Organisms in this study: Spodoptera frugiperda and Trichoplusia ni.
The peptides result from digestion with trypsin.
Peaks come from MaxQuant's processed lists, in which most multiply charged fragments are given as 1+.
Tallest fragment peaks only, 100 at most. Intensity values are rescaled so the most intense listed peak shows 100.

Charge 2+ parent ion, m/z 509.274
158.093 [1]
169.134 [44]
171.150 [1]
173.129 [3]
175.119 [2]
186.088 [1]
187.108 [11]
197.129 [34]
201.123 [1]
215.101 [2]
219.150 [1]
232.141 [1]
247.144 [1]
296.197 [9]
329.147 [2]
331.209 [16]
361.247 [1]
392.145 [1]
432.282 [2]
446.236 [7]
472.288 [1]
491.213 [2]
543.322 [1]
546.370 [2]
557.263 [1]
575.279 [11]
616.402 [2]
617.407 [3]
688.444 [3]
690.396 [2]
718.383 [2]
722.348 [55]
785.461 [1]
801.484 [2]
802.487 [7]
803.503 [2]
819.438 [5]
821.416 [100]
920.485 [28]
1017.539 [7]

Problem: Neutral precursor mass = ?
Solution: Take the m/z, subtract 1.00728, multiply what remains by 2, and you get 1016.533 Da.

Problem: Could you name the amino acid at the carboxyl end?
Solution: Arginine, R.

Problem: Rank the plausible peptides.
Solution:
1. PVVFEDVGR [high, 99%]

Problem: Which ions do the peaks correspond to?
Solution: 158.09: y1-NH3, 169.13: a2, 175.12: y1, 187.11: internal-DV-CO, 197.13: b2, 215.10: internal-DV, 219.15: internal-VF-CO, 232.14: y2, 247.14: internal-VF, 296.20: b3, 331.21: y3, 392.15: internal-FED, 446.24: y4, 491.21: internal-VFED, 557.26: y5-H2O, 575.28: y5, 722.35: y6, 821.42: y7, 920.49: y8, 1017.54: precursor

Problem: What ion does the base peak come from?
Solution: The signal at m/z 821.416 is annotated y7: the last 7 residues (VFEDVGR), charge 1+.

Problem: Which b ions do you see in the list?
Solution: b2 and b3.

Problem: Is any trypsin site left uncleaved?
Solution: Missed cleavages: none.

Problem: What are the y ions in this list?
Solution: y1, y2, y3, y4, y5, y6, y7 and y8.